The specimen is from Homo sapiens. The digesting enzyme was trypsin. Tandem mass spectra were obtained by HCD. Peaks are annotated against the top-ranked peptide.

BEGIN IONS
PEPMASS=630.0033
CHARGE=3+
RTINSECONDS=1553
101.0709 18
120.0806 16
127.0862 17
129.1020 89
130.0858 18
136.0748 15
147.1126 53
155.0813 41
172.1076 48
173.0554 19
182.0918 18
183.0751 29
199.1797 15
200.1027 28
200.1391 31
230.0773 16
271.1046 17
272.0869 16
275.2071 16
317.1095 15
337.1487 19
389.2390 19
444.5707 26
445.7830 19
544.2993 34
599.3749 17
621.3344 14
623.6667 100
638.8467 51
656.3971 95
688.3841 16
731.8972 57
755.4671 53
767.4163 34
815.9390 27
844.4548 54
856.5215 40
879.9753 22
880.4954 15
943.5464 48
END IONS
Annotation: [(147.1126, "y1 +K"), (275.2071, "y2 +K"), (638.8467, "y10^2"), (688.3841, "y11^2 +V"), (731.8972, "y12^2 +S"), (767.4163, "y13^2 +A"), (815.9390, "y14^2 +P"), (544.2993, "y14^3"), (844.4548, "y15^2 +G"), (879.9753, "y16^2 +A"), (200.1027, "b2 +QA"), (129.1020, "y1-H2O"), (130.0858, "y1-NH3"), (182.0918, "b2-H2O"), (183.0751, "b2-NH3"), (337.1487, "b4-NH3"), (101.0709, "a1"), (172.1076, "a2"), (623.6667, "parent-H2O^3"), (127.0862, "GP-CO internal"), (155.0813, "GP internal"), (120.0806, "imm. F")]
Top candidate: QAGPASVPLRTEEEFKK via the M+1 peak
Reliability: highly likely, 90%
Molecular formula: C83H135N23O27 | Explained intensity: 62% | Species: Homo sapiens | Observed mass: 1886.988 Da (M+1 peak)